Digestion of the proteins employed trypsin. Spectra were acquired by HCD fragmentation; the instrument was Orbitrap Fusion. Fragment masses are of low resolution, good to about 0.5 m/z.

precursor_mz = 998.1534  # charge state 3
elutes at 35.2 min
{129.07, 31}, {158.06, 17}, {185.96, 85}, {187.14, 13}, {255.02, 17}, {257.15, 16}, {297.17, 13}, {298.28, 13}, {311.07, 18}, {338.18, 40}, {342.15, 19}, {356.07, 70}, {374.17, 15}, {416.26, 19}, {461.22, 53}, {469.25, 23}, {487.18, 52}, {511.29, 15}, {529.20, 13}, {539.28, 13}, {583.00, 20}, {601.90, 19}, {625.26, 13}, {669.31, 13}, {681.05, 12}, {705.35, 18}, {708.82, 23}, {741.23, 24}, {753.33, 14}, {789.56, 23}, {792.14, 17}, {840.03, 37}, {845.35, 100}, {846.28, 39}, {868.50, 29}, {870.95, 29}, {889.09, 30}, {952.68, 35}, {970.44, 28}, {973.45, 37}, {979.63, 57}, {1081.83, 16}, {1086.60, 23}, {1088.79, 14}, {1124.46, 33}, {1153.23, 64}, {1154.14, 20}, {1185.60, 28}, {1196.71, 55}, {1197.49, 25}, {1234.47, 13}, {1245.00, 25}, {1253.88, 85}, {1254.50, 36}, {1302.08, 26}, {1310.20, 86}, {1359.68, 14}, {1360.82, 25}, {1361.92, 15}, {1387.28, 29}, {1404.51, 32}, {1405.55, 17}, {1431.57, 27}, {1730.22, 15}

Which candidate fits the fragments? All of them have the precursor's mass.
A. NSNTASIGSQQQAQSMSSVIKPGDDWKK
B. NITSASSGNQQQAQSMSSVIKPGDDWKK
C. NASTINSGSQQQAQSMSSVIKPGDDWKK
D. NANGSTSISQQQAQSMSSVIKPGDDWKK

The answer is C.

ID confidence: 0.99
What each peak is:
mz,ion
461.22,y3 +WKK
845.35,y7
973.45,y8 +K
1086.60,y9 +I
1185.60,y10 +V
1359.68,y12 +SS
789.56,y14++ +SM
889.09,y16++ +AQ
952.68,y17++ +Q
1124.46,y20++ +SQQ
1153.23,y21++ +G
1196.71,y22++ +S
1253.88,y23++ +N
1310.20,y24++ +I
1360.82,y25++ +T
1404.51,y26++ +S
185.96,b2 +NA
374.17,b4 +ST
487.18,b5 +I
708.82,b14++
129.07,y1-H2O
257.15,y2-H2O
255.02,b3-H2O
356.07,b4-H2O
469.25,b5-H2O
158.06,a2
1245.00,y23-NH3++ or y23-H2O++
846.28,y7 iso1